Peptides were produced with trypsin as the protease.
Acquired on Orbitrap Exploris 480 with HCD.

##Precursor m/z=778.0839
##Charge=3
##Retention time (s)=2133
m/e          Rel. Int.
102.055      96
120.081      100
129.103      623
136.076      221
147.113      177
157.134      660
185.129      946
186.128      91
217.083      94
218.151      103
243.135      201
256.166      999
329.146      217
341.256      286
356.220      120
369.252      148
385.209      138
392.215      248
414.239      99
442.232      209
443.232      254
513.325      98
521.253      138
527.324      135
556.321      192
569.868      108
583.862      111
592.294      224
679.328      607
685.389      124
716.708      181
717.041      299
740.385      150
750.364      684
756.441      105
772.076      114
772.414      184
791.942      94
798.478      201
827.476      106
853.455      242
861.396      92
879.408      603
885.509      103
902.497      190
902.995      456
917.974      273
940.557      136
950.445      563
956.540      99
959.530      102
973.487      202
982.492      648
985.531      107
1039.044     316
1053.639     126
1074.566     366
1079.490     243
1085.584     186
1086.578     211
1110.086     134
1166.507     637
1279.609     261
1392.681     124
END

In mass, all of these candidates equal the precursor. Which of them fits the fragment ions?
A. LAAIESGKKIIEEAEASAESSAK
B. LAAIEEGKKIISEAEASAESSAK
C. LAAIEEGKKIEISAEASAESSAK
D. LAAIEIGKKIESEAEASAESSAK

Select B (LAAIEEGKKIISEAEASAESSAK). Tally of matched b and y ions: 19 for A, 27 for B, 24 for C and 21 for D.

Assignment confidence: almost certain
Fragment matches:
mz,ion
147.113,y1
218.151,y2
392.215,y4
521.253,y5
592.294,y6
679.328,y7
750.364,y8
879.408,y9
950.445,y10
1079.490,y11
1166.507,y12
1279.609,y13
1392.681,y14
853.455,y17++
917.974,y18++
982.492,y19++
1039.044,y20++
1074.566,y21++
716.708,y21+++
1110.086,y22++
740.385,y22+++
185.129,b2
256.166,b3
369.252,b4
940.557,b9
1053.639,b10
527.324,b10++
583.862,b11++
791.942,b15++
129.103,y1-H2O
861.396,y9-H2O
973.487,y19-H2O++
157.134,a2
341.256,a4
772.076,prec-H2O+++
772.414,prec-NH3+++
217.083,internal SE
243.135,internal IE
385.209,internal AAIE
102.055,E immonium
717.041,y21+++ iso1